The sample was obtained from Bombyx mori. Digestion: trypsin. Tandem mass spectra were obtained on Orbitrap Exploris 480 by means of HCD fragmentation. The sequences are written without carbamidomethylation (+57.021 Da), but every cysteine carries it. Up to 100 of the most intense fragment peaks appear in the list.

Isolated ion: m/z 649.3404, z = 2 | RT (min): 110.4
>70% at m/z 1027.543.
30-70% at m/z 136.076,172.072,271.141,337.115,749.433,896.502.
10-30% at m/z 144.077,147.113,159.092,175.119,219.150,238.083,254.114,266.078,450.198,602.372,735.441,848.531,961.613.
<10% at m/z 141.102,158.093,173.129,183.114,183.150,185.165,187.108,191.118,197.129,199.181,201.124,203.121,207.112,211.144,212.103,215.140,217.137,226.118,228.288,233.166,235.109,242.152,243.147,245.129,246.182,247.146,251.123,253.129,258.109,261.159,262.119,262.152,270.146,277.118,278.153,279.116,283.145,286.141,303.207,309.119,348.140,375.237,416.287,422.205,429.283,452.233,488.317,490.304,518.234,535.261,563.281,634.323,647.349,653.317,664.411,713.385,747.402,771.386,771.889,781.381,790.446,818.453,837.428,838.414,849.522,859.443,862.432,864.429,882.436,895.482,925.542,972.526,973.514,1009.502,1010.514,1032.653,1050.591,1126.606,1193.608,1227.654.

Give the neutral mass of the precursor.
Take the m/z, subtract 1.00728, multiply what remains by 2, and you get 1296.666 Da.

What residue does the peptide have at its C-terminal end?
R (arginine).

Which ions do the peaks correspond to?
y1 +R at 175.12 | y2 +S at 262.15 | y3 +I at 375.24 | y4 +L at 488.32 | y6 +FN at 749.43 | y7 +F at 896.50 | y8 +M at 1027.54 | y9 +V at 1126.61 | b2 +NG at 172.07 | b3 +V at 271.14 | y1-NH3 at 158.09 | y2-NH3 at 245.13 | y8-NH3 at 1010.51 | b3-H2O at 253.13 | b3-NH3 at 254.11 | a2 at 144.08 | a3 at 243.15 | int. IS-CO at 173.13 | int. IS-H2O at 183.11 | int. IS at 201.12 | int. MF-CO at 251.12 | int. FN at 262.12 | int. MF at 279.12

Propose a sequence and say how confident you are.
NGVMFFNLISR, 99%

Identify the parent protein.
Yellow-h3 (101737681, A0A8R2QYY3), residues 314 to 324.

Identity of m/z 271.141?
The annotation at m/z 271.141 is b3, which stands for the first 3 residues (NGV), charge 1+.